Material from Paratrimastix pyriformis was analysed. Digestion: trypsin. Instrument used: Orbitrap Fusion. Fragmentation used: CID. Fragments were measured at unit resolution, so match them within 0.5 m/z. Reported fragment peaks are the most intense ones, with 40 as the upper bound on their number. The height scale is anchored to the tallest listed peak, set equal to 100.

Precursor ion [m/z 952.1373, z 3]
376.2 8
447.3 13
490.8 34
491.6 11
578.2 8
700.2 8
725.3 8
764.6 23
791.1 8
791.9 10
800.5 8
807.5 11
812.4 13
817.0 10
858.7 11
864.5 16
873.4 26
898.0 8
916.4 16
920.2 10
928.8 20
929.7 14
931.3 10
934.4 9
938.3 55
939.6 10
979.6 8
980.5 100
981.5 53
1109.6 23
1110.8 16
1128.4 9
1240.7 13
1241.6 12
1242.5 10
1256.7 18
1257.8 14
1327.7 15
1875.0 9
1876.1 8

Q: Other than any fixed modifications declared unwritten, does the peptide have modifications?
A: Yes, this peptide has oxidation on M21 and a TMT 6/10/11-plex tag on K24.

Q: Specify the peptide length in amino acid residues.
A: Its length is 24 residues.

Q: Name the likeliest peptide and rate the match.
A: AYHEQLSVAEITNAAFEPASM[Oxidation]MAK[TMT6plex] - fairly high; alternatively AYHEQLSVAEITNAAFEPASMM[Oxidation]AK[TMT6plex] - very low

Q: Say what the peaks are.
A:
- y1, 376.2
- y2, 447.3
- y7, 980.5
- y7^2, 490.8
- y8, 1109.6
- y9, 1256.7
- y10, 1327.7
- y11^2, 700.2
- y13^2, 807.5
- b10, 1128.4
- b14^2, 764.6
- b16^2, 873.4
- b17, 1875.0
- b17^2, 938.3
- b15-H2O^2, 791.1
- b6-NH3 or y4, 725.3
- y5 or b7-NH3, 812.4
- y15^2 or y23^3, 928.8
- y7 iso1, 981.5
- y8 iso1, 1110.8
- y9 iso1, 1257.8
- b17 iso1, 1876.1

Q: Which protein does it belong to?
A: Tubulin alpha chain (PAPYR_3322, A0ABQ8UMB2), residues 281 to 304.

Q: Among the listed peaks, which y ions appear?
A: y1, y2, y7, y8, y9, y10, y11 and y13.